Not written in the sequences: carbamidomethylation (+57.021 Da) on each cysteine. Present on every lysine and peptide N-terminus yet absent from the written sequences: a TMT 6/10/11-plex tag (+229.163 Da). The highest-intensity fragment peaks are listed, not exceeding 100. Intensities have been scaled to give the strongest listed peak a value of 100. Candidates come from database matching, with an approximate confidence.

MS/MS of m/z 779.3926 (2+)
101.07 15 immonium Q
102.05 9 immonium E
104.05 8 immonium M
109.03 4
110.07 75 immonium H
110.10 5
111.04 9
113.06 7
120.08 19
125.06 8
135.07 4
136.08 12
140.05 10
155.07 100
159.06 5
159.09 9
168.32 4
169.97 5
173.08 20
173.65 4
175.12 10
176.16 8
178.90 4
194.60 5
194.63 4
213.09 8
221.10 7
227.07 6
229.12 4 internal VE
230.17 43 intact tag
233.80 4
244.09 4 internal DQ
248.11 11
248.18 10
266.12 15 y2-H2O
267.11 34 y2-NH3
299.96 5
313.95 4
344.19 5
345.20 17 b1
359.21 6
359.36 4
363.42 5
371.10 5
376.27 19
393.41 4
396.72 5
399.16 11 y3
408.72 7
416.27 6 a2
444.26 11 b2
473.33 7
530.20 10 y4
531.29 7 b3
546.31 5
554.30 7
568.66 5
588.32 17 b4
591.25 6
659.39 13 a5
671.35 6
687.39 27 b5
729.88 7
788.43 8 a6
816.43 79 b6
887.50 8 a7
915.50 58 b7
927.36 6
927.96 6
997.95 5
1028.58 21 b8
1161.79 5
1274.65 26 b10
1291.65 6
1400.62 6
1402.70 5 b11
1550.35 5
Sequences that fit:
- DVSGVEVLMDQH (firm)
Modifications: only the fixed ones; Elemental formula: C63[13C]4H109N16[15N]O23S; Precursor error: -0.1 ppm; Intensity explained: 54%; Bonds covered: 11 of 11; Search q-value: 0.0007; Source protein: Spectrin beta chain (NEMVEDRAFT_v1g165235, A7S1C0); Residues: 1922-1933; Organism: Nematostella vectensis; Cleavage: one end was not made by the enzyme; Residues whose order the peaks leave open: none

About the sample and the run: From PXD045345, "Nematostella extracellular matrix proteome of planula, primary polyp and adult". Material from Nematostella vectensis was analysed. Sample conditions: material: decellularized mesoglea (extracellular matrix). Digestion of the proteins employed trypsin. Mass spectrometer used: Q Exactive.